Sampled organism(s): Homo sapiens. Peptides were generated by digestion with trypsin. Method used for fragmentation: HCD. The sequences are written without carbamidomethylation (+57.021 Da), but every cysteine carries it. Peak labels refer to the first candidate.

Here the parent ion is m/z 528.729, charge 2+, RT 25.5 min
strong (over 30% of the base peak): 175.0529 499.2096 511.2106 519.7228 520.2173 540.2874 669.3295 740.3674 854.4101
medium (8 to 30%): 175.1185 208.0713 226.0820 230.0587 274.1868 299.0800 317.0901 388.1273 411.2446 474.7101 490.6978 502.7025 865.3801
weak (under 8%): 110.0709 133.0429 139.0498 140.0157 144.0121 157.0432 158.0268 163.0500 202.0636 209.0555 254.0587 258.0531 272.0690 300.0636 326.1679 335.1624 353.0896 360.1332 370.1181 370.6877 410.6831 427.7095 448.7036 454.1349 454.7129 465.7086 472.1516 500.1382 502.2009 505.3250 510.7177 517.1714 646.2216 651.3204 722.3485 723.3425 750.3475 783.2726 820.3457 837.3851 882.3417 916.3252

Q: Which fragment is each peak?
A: immonium H 110.0709, immonium C(cam) 133.0429, a(1) 175.0529, y(1) 175.1185, y(2) 274.1868, b(2)-H2O 299.0800, b(2)-NH3 300.0636, b(2) 317.0901, a(3) 360.1332, b(3)-H2O 370.1181, y(6)++ 370.6877, b(3) 388.1273, y(3) 411.2446, y(7)++ 427.7095, b(4)-NH3 500.1382, b(4) 517.1714, prec-H2O++ 519.7228, prec-NH3++ 520.2173, y(4) 540.2874, y(5)-H2O 651.3204, y(5) 669.3295, y(6)-NH3 723.3425, y(6) 740.3674, b(6) 783.2726, y(7)-NH3 837.3851, y(7) 854.4101, b(7) 882.3417

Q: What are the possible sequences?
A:
- [Acetyl]-CNAEEHVR, 0.99

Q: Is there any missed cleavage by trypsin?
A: None were missed.

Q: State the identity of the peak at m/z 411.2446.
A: m/z 411.2446 is assigned as y(3), that is, the last 3 residues (HVR), charge 1+.

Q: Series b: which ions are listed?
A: b2, b3, b4, b6 and b7.

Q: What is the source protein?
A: Lysosome-associated membrane glycoprotein 1 (LAMP1, P11279), residues 338 to 345.